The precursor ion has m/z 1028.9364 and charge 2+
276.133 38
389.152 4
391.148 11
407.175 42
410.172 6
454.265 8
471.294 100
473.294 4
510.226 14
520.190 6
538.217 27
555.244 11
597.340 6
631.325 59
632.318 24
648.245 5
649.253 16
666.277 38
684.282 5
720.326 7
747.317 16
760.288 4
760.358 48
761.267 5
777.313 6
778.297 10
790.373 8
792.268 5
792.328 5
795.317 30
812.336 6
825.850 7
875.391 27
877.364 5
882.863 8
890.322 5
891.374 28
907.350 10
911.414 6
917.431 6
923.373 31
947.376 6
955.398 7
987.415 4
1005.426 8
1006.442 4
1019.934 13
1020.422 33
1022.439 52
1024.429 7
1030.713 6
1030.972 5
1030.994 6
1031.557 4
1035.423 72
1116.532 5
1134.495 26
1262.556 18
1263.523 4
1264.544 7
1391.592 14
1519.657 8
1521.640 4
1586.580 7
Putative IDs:
1. FQMMQEQVC[+57.0215]DEC[+57.0215]PNIK (99%)
PTMs: carbamidomethylation on C9 and carbamidomethylation on C12
Calculated mass: 2055.8522 Da
Mass error: +2.9 ppm
Intensity explained: 78%
Cleavages seen: 12 of 15
Order not fixed by the main ion series: P13-K16
Assignments: 471.29 -> y4 | 1035.42 -> y8 | 631.33 -> y5 | 1022.44 -> b8 | 760.36 -> y6 | 407.18 -> b3 | 666.28 -> b5 | 276.13 -> b2 | 1020.42 -> precursor-NH3 2+ | 923.37 -> b7 | 795.32 -> b6 | 891.37 -> y14 2+ | 875.39 -> y7 | 538.22 -> b4 | 1134.50 -> y9 | 1262.56 -> y10 | 649.25 -> b5-NH3 | 1391.59 -> y11 | 1019.93 -> precursor-H2O 2+ | 391.15 -> internal QMM | 778.30 -> b6-NH3 | 1519.66 -> y12 | 882.86 -> y14-NH3 2+ | 454.27 -> y4-NH3 | 1005.43 -> b8-NH3 | 825.85 -> y13 2+ | 1586.58 -> b12 | 955.40 -> y15 2+ | 520.19 -> internal MMQE | 777.31 -> b6-H2O | 389.15 -> internal MQE

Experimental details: Sample organism: Adineta vaga. Experimental condition: material: whole animal soluble protein extract. The proteins had been digested by trypsin. Instrument used: timsTOF Pro.